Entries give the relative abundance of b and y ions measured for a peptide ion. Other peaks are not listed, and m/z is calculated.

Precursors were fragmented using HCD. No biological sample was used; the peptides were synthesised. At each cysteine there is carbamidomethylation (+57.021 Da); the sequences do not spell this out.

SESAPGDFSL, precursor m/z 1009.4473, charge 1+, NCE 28
217.082 2 b2+
219.134 1 y2+
304.114 2 b3+
366.202 1 y3+
375.151 2 b4+
472.204 1 b5+
481.229 1 y4+
529.225 1 b6+
538.251 1 y5+
635.304 100 y6+
644.252 3 b7+
706.341 8 y7+
791.321 3 b8+
793.373 1 y8+
878.353 2 b9+

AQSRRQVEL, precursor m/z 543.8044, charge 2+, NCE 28
132.102 7 y1+
200.103 23 b2+
261.145 10 y2+
300.172 6 b5++
364.202 15 b6++
400.741 3 y6++
413.736 14 b7++
443.236 8 b4+
444.257 10 y7++
478.257 100 b8++
488.271 6 y4+
599.337 10 b5+
644.373 12 y5+

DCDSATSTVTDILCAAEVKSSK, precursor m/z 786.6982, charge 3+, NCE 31
147.113 29 y1+
234.145 12 y2+
276.065 100 b2+
321.177 24 y3+
391.092 37 b3+
449.272 22 y4+
478.124 20 b4+
490.247 18 y9++
548.340 19 y5+
549.161 13 b5+
677.383 26 y6+
711.369 18 y13++
748.420 27 y7+
811.427 29 y15++
819.457 28 y8+
854.943 35 y16++
905.467 78 y17++
940.985 46 y18++
979.488 67 y9+
984.501 36 y19++
1042.015 54 y20++
1092.572 47 y10+
1205.656 26 y11+
1320.683 15 y12+
1421.730 48 y13+

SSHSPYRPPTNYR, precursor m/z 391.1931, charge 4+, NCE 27
169.595 2 y2++
175.071 8 b2+
175.119 29 y1+
200.085 7 b4++
248.611 4 b5++
272.465 3 b7+++
304.816 21 b8+++
312.130 33 b3+
325.666 1 y5++
330.143 1 b6++
338.182 52 y2+
370.849 2 b10+++
374.193 4 y6++
388.537 8 y9+++
399.162 23 b4+
408.193 42 b7++
417.547 1 y10+++
452.225 79 y3+
456.720 100 b8++
463.234 10 y11+++
492.244 37 y12+++
496.215 2 b5+
505.246 6 b9++
533.775 25 y8++
553.273 14 y4+
555.770 9 b10++
582.301 55 y9++
612.791 3 b11++
625.817 50 y10++
650.326 2 y5+
747.378 7 y6+
815.379 3 b7+

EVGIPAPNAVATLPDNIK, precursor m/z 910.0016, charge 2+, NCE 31
147.113 6 y1+
229.118 18 b2+
260.197 2 y2+
286.140 82 b3+
374.240 5 y3+
399.224 10 b4+
489.267 2 y4+
496.277 2 b5+
567.314 2 b6+
586.320 69 y5+
626.848 48 y12++
662.367 5 y13++
699.404 16 y6+
710.893 23 y14++
767.435 3 y15++
800.451 25 y7+
871.488 49 y8+
970.557 17 y9+
1041.594 14 y10+
1155.637 6 y11+
1252.690 49 y12+
1323.727 5 y13+
1420.779 100 y14+

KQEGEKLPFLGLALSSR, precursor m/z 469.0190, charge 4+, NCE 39
175.119 27 y1+
231.637 4 y4++
257.161 5 b2+
262.151 17 y2+
349.183 100 y3+
386.203 4 b3+
407.227 4 b7++
443.225 1 b4+
455.753 5 b8++
462.267 78 y4+
529.287 19 b9++
533.304 73 y5+
572.267 7 b5+
585.830 1 b10++
614.340 8 b11++
646.388 7 y6+
670.882 1 b12++
700.362 4 b6+
703.410 17 y7+
813.446 8 b7+
816.494 1 y8+
1227.673 1 b11+

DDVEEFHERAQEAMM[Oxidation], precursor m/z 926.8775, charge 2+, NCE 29
166.053 35 y1+
231.061 8 b2+
297.094 32 y2+
330.130 15 b3+
368.131 10 y3+
459.172 12 b4+
497.173 5 y4+
559.740 4 y9++
579.247 3 b9++
588.215 12 b5+
614.765 5 b10++
625.232 2 y5+
633.274 6 y10++
678.794 15 b11++
696.269 2 y6+
697.795 6 y11++
735.283 6 b6+
743.316 53 b12++
762.316 8 y12++
778.834 100 b13++
811.851 16 y13++
844.354 34 b14++
852.370 12 y7+
869.364 5 y14++
872.342 8 b7+
981.413 15 y8+
1001.385 6 b8+
1118.472 18 y9+
1157.486 5 b9+
1228.523 4 b10+
1265.540 8 y10+
1356.582 5 b11+
1394.583 3 y11+
1485.624 3 b12+
1556.661 2 b13+

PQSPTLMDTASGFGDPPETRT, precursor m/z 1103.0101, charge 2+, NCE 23
226.119 7 b2+
276.167 1 y2+
313.151 10 b3+
377.214 4 y3+
410.203 1 b4+
506.257 1 y4+
511.251 1 b5+
603.310 2 y5+
624.335 4 b6+
700.362 100 y6+
755.376 4 b7+
815.389 1 y7+
870.403 5 b8+
872.411 3 y8+
946.938 5 y18++
971.450 1 b9+
990.454 5 y19++
1019.479 2 y9+
1042.487 2 b10+
1043.481 3 b20++
1054.484 1 y20++
1076.501 3 y10+
1129.519 1 b11+
1163.533 4 y11+
1186.541 1 b12+
1234.570 3 y12+
1333.609 2 b13+
1335.618 5 y13+
1390.631 1 b14+
1450.645 5 y14+
1505.658 42 b15+
1581.685 5 y15+
1694.769 1 y16+
1828.806 1 b18+
1892.870 4 y18+
1979.901 3 y19+

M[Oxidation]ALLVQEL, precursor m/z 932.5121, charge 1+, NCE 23
219.080 7 b2+
261.145 2 y2+
332.164 30 b3+
389.203 19 y3+
445.248 61 b4+
488.271 17 y4+
544.316 100 b5+
601.356 17 y5+
672.375 49 b6+
714.440 13 y6+
801.417 67 b7+

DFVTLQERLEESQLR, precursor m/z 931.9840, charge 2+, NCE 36
175.119 42 y1+
263.103 58 b2+
288.203 5 y2+
362.171 20 b3+
416.262 4 y3+
463.219 18 b4+
503.294 33 y4+
515.786 22 y8++
576.303 3 b5+
580.307 4 y9++
616.320 1 b10++
632.336 23 y5+
644.336 3 y10++
700.878 5 y11++
751.402 5 y12++
761.379 14 y6+
800.936 3 y13++
833.404 1 b7+
874.463 100 y7+
874.471 100 y14++
989.505 6 b8+
1102.589 1 b9+
1231.632 9 b10+
1360.674 9 b11+
1447.706 1 b12+
1575.765 4 b13+
1688.849 1 b14+

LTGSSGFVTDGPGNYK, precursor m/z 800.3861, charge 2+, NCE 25
147.113 7 y1+
215.139 31 b2+
272.160 4 b3+
310.176 16 y2+
359.193 14 b4+
424.219 4 y3+
426.198 1 y8++
446.225 7 b5+
475.733 1 y9++
481.241 2 y4+
503.246 6 b6+
549.267 2 y10++
577.777 1 y11++
578.293 16 y5+
621.293 4 y12++
635.315 61 y6+
650.314 15 b7+
664.810 4 y13++
693.320 26 y14++
743.844 30 y15++
749.383 18 b8+
750.342 30 y7+
850.430 4 b9+
851.389 100 y8+
950.458 68 y9+
965.457 13 b10+
1022.479 3 b11+
1097.526 24 y10+
1119.532 1 b12+
1154.548 44 y11+
1176.553 1 b13+
1241.580 31 y12+
1290.596 3 b14+
1328.612 8 y13+
1385.633 31 y14+
1453.659 2 b15+
1486.681 3 y15+

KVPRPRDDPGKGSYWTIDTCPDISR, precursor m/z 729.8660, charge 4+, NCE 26
175.119 21 y1+
262.151 11 y2+
294.161 20 y5++
374.176 14 y6++
375.235 12 y3+
425.256 8 b7++
482.770 92 b8++
490.262 9 y4+
538.756 6 y9++
580.637 16 b15+++
587.315 100 y5+
614.320 38 b16+++
652.015 35 b17+++
690.357 51 b18+++
724.039 51 b19+++
747.345 36 y6+
777.413 23 b14++
848.393 45 y7+
870.452 24 b15++
920.976 14 b16++
963.420 71 y8+
976.962 12 y17++
1076.504 26 y9+